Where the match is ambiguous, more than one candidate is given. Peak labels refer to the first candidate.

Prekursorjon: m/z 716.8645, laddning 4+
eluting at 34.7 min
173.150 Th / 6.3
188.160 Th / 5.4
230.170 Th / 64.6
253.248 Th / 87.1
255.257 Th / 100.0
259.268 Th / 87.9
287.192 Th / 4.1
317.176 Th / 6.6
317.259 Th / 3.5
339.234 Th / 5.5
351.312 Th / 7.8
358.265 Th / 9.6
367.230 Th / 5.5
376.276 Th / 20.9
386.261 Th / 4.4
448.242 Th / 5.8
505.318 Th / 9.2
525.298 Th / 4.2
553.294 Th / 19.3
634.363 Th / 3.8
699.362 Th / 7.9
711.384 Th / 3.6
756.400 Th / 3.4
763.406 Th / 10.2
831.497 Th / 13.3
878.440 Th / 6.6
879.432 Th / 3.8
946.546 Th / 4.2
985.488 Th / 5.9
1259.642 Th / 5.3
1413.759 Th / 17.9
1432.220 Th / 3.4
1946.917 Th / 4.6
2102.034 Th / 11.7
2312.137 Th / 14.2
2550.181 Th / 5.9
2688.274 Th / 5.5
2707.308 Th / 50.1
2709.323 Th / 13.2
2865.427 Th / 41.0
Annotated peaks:
* 376.276 = y(1) +K[+229.1629]
* 505.318 = y(2) +E
* 634.363 = y(3) +E
* 763.406 = y(4) +E
* 878.440 = y(5) +D
* 985.488 = y(12)²⁺
* 2312.137 = y(14) +WR
* 367.230 = b(1) +[+229.1629]-H
* 553.294 = b(3) +GE
* 448.242 = b(5)²⁺ +WR
* 2102.034 = b(13)
* 358.265 = y(1)-H2O
* 339.234 = a(1)
* 525.298 = a(3)
* 230.170 = cleaved tag
Peptide candidates:
1) [+229.1629]-HGEWRPSYEK[+229.1629]EEDEEEK[+229.1629] | near certain
Modified residues: a TMT 6/10/11-plex tag on the N-terminus, a TMT 6/10/11-plex tag on K10 and a TMT 6/10/11-plex tag on K17 | Chemical formula: C117[13C]12H193N28[15N]3O42 | Calculated mass: 2863.4233 Da | Bonds covered: 8 of 16 | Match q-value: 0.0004 | Observed mass: 2863.429 Da | Residues whose order the peaks leave open: G2-E3, W4-R5, P6-E12

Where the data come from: Derived from Lathyrus oleraceus subsp. oleraceus. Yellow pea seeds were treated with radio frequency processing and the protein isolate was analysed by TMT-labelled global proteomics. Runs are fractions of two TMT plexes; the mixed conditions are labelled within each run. Proteolytic enzyme: trypsin. The data come from Q Exactive.